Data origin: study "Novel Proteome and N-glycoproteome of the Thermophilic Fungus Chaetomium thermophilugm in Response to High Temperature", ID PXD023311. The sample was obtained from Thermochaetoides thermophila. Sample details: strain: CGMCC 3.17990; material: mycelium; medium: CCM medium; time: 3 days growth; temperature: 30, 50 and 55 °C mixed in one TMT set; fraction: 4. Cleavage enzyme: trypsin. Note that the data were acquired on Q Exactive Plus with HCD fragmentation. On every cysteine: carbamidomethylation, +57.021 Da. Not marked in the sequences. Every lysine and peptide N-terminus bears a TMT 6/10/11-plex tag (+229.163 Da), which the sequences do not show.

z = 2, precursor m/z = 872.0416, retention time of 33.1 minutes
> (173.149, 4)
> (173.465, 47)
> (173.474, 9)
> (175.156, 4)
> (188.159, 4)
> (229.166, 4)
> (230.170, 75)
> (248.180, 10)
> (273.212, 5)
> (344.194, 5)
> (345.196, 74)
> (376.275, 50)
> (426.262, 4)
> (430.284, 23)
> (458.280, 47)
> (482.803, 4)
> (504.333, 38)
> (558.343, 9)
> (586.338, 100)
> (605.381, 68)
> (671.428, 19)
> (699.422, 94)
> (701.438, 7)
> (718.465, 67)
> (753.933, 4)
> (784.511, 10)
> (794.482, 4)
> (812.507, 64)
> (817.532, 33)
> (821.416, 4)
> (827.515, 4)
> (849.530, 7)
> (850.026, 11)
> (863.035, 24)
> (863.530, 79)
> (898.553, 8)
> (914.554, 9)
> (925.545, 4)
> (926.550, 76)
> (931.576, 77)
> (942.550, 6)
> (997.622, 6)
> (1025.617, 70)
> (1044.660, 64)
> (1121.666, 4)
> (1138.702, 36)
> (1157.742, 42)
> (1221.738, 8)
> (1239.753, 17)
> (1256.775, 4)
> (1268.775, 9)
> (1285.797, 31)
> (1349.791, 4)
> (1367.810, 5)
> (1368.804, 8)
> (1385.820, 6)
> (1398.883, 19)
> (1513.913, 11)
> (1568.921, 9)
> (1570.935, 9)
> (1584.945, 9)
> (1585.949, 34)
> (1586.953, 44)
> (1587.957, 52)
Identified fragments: intact tag at 230.170, b_1 at 345.196, y_1 at 376.275, a_2 at 430.284, b_2 at 458.280, y_2 at 504.333, a_3 at 558.343, b_3 at 586.338, y_3 at 605.381, a_4 at 671.428, b_4 at 699.422, y_4-NH3 at 701.438, y_4 at 718.465, a_5 at 784.511, b_5 at 812.507, y_5 at 817.532, precursor-H2O 2+ at 863.035, precursor-NH3 2+ at 863.530, a_6 at 898.553, y_6-NH3 at 914.554, b_6 at 926.550, y_6 at 931.576, a_7 at 997.622, b_7 at 1025.617, y_7 at 1044.660, b_8-NH3 at 1121.666, b_8 at 1138.702, y_8 at 1157.742, b_9-H2O at 1221.738, b_9 at 1239.753, y_9-NH3 at 1268.775, y_9 at 1285.797, b_10-H2O at 1349.791, b_10 at 1367.810, b_10 13C at 1368.804, y_10 at 1398.883
Sequence: DIQLLNVLTQK
P(correct): 99%
Modified residues: only the fixed ones; Calculated mass: 1742.0708 Da; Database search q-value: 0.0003; Species: Chaetomium thermophilum; Measured neutral mass: 1742.069 Da; Order not shown by the fragments: none